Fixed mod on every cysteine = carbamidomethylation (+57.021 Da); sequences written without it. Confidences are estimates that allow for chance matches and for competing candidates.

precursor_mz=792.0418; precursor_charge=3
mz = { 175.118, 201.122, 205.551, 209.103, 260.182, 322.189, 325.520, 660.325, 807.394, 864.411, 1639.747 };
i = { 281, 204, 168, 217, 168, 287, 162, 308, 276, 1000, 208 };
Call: LSDSGFKLTCQCLGFGSGHFR (prob. 90%)
Chemical formula: C103H156N30O31S2 | Explained intensity: 78% | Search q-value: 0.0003 | From protein: Fibronectin (Fn1, P04937) | Position in protein: 2314-2334 | Residues the ladder does not order: L1-S2, D3-K7, L8-L13, G16-H19
Interpreted peaks:
m/z 175.118: y1
m/z 322.189: y2
m/z 660.325: y6
m/z 807.394: y7
m/z 864.411: y8
m/z 1639.747: y14
m/z 201.122: b2

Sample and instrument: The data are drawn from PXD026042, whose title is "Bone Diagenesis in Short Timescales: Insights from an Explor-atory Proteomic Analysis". Organism(s): Rattus rattus. Exploratory bottom-up proteomics of rat limb bones to see how post-mortem conditions affect bone protein decay over short forensic timescales. Whole carcasses and excised fleshed limbs were exposed on a plastic surface, and defleshed bones were buried in soil. Samples were retrieved at intervals over 28 weeks, with 0-week controls. Conditions of this sample: material: limb bone; extract: acid-insoluble guanidine hydrochloride extract. Digest: trypsin. The peptides were measured on Q Exactive HF.